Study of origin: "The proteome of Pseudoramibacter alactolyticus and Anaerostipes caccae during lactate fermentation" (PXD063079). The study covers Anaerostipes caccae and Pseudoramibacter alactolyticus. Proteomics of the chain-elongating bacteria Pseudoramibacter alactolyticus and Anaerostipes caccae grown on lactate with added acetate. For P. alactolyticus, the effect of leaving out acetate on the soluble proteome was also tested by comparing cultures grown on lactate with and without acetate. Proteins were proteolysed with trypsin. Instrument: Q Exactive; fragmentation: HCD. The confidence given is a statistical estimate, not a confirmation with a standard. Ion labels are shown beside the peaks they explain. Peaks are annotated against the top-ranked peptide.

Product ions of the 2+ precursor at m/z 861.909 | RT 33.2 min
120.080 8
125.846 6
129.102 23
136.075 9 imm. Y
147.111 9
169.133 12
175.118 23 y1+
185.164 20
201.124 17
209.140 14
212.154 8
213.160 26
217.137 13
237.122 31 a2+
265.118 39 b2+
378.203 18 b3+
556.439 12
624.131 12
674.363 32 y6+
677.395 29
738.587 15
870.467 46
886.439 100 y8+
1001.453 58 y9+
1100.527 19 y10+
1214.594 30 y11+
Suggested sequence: TYLMNVDPDGTNINR (0.99)
Bonds covered: 8 of 14; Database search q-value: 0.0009; Species: Pseudoramibacter alactolyticus; Precursor neutral mass: 1721.803 Da; Order not shown by the fragments: T1-Y2, P8-D9, G10-N14